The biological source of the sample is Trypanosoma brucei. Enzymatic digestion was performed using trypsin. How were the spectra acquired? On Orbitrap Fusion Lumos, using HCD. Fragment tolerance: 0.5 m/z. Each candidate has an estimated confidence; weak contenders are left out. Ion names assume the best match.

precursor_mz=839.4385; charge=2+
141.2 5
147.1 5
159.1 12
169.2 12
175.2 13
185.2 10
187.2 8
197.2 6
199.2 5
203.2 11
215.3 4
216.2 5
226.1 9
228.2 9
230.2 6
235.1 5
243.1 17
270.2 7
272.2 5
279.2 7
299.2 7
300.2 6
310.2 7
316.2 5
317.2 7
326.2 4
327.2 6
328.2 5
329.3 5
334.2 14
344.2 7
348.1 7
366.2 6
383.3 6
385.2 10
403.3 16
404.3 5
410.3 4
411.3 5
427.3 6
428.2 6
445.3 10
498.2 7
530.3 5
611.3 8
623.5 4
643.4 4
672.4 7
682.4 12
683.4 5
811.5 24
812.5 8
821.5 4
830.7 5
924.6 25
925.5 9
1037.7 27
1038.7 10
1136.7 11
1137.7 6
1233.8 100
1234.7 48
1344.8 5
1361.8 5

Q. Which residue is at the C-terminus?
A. Residue: arginine (R).

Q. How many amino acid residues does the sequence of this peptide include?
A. Length: 14 residues.

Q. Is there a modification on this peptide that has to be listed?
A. Yes, the following: carbamidomethylation on C12.

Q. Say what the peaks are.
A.
1233.8	y10+
1234.7	y10+ M+1
1037.7	y8+
924.6	y7+
811.5	y6+
175.2	y1+ or a2+
682.4	y5+
1136.7	y9+
203.2	b2+
1038.7	y8+ M+1
445.3	b4+
185.2	b2-H2O+
925.5	y7+ M+1
812.5	y6+ M+1
611.3	y4+
299.2	b3-H2O+
498.2	y3+
317.2	b3+
428.2	b4-NH3+
427.3	b4-H2O+
1137.7	y9+ M+1
683.4	y5+ M+1
1361.8	y11+
1344.8	y11-NH3+
623.5	b6-H2O+

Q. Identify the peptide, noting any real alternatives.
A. TTNQPVLIEALC[Carbamidomethyl]YR, confident, 99%

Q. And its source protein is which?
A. 2-oxoisovalerate dehydrogenase subunit alpha (Tb10.70.7550, Q38CH4), residues 296 to 309.

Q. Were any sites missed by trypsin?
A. No.

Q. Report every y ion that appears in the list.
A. y3, y4, y5, y6, y7, y8, y9, y10 and y11.

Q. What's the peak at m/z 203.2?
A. The peak at m/z 203.2 is assigned to b2+, which represents the first 2 residues (TT), charge 1+.